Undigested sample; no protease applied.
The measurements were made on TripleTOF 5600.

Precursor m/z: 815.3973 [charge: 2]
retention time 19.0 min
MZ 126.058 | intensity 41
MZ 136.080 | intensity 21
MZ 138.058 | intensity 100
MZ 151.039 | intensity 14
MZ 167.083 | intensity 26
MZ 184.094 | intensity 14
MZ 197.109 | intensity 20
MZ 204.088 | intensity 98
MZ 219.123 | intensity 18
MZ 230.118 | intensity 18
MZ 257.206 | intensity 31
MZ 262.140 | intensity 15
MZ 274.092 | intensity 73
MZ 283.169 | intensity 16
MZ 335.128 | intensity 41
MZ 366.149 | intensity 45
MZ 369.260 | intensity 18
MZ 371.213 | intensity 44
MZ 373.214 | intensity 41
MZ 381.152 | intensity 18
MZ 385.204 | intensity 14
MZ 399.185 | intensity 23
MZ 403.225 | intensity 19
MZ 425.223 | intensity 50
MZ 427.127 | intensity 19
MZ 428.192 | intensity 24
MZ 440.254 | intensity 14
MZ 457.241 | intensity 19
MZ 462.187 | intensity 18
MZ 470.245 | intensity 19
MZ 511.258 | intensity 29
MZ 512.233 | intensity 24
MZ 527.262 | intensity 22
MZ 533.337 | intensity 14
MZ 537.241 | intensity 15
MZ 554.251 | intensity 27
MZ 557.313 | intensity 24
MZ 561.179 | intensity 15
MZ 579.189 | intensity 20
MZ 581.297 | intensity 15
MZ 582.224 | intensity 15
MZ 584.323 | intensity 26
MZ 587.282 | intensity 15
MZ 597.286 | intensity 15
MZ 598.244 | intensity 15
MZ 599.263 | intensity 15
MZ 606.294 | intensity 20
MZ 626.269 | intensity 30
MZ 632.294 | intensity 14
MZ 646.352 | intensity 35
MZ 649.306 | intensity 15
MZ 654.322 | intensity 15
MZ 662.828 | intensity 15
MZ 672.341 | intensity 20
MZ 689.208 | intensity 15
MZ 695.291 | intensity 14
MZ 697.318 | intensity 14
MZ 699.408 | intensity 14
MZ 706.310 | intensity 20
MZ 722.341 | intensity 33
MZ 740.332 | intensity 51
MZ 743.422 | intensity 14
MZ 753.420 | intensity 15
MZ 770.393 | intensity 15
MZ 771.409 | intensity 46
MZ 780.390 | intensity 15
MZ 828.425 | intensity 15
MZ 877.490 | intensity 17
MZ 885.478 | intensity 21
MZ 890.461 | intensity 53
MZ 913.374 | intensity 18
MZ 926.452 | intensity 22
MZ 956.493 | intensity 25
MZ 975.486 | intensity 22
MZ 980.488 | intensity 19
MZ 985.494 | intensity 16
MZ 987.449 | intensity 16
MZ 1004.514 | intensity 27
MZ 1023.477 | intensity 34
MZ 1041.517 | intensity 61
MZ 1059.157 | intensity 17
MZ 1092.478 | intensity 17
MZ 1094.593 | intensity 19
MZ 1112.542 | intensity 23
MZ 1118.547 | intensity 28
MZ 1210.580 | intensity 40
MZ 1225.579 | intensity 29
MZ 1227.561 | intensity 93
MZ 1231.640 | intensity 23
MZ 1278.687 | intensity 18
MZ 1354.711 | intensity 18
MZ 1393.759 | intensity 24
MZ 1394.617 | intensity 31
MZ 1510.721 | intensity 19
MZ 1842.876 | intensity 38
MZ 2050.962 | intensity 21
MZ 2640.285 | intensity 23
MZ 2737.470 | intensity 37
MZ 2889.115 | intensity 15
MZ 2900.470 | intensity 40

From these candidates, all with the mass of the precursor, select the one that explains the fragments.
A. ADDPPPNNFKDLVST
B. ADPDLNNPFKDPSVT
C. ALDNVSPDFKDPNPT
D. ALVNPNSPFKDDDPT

Select B (ADPDLNNPFKDPSVT).

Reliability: very high, 99%
Marked peaks: 403.23 is y4 | 646.35 is y6 | 890.46 is y8 | 1004.51 is y9 | 1118.55 is y10 | 1231.64 is y11 | 512.23 is b5 | 626.27 is b6 | 740.33 is b7 | 1112.54 is b10 | 1227.56 is b11 | 1510.72 is b14 | 385.20 is y4-H2O | 1394.62 is b13-NH3 | 697.32 is b13-H2O++